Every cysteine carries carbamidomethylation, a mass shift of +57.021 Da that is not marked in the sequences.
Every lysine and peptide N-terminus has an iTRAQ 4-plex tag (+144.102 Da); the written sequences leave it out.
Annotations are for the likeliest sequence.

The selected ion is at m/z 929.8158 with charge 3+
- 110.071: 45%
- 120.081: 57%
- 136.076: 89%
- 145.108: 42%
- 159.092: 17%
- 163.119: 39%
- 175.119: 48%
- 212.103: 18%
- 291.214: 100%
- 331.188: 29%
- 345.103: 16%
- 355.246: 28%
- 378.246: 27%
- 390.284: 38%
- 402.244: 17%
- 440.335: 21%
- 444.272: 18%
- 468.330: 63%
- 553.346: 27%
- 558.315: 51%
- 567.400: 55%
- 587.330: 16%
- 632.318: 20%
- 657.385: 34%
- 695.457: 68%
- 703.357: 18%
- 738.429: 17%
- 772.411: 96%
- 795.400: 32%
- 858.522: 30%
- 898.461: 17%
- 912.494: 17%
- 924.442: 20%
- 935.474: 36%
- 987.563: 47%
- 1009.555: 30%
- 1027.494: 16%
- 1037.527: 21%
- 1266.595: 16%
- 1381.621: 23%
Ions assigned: [(291.21, "y1"), (136.08, "immonium Y"), (695.46, "b5"), (468.33, "b3"), (120.08, "immonium F"), (567.40, "b4"), (987.56, "b7"), (145.11, "intact tag"), (390.28, "y2"), (858.52, "b6"), (355.25, "b2"), (553.35, "y3"), (440.34, "a3"), (738.43, "y6"), (898.46, "y7"), (1027.49, "y8")]
Peptide: PLIVQYEVNFQNGIECGGAYVK picked at isotope +1 (highly likely, 90%)
Formula: C121[13C]6H196N30[15N]2O36S | Explained intensity: 50% | Cleavages seen: 12 of 21 | Neutral mass: 2786.426 Da (M+1 peak) | Residues the ladder does not order: P1-L2, V8-I14, G17-A19

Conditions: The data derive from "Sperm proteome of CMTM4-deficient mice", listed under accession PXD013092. Sample: Mus musculus. The sample: material: sperm; itraq mix: Cmtm4 knockout and wild type. The sample was digested using trypsin. Measurements were performed with Q Exactive as the instrument.